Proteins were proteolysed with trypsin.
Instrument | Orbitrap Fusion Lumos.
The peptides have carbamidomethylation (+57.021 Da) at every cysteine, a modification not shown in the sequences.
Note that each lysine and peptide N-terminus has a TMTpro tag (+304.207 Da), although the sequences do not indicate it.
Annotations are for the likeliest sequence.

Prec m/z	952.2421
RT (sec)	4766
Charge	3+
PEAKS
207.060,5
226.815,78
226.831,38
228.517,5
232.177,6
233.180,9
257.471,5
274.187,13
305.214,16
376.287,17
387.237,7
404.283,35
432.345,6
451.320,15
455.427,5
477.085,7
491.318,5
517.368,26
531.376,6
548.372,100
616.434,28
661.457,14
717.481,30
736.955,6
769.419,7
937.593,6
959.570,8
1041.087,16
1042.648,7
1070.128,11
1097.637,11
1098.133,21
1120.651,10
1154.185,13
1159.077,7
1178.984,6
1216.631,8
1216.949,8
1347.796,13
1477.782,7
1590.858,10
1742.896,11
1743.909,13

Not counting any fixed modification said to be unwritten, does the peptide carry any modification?
None.

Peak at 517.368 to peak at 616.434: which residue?
Gap: 99.066 | Match: valine (V) | Residue mass: 99.068

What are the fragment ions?
cleaved tag (305.21), a1 (376.29), b1 (404.28), y1 (451.32), b2 (517.37), y2 (548.37), b3 (616.43), y3 (661.46), b4 (717.48), y5 (937.59), b12++ (959.57), b13++ (1041.09), b7 (1042.65), b14++ (1097.64), b14++ iso1 (1098.13), b15++ (1154.19)

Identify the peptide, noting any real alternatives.
VIVTPEVGEQKEYLIPK [0.99]

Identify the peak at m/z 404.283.
The signal at m/z 404.283 corresponds to b1, namely the first residue (V), charge 1+.

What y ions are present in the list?
y1, y2, y3 and y5.

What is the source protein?
DNA-directed RNA polymerase subunit beta' (rpoC, Q6MJ10), residues 1156 to 1172.